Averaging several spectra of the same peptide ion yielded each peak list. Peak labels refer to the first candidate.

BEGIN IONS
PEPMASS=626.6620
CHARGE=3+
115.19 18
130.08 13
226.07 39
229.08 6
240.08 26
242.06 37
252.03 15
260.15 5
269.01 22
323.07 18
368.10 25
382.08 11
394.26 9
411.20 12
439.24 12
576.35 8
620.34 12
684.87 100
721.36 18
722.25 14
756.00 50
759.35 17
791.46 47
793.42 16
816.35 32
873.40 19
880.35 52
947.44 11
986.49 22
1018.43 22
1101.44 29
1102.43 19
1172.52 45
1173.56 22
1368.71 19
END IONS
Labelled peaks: 873.40 = y8, 986.49 = y9, 1101.44 = y10, 1172.52 = y11, 1368.71 = y13, 684.87 = y13(2+), 756.00 = y15(2+), 791.46 = y16(2+), 226.07 = b3, 439.24 = b6, 130.08 = y1-NH3, 759.35 = b10-H2O, 411.20 = a6, 368.10 = b5 or y10(3+), 1102.43 = y10 iso1, 1173.56 = y11 iso1
Top hit: AGPAAAAPVADLDGRPATEK (strong)
Modified residues: none
Elemental formula: C80H132N24O28
Calculated monoisotopic mass: 1876.9643 Da
Matched intensity: 58%

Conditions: The sample was taken from Zea mays. Fragmentation type: HCD. Fragments were measured at unit resolution, so match them within 0.5 m/z.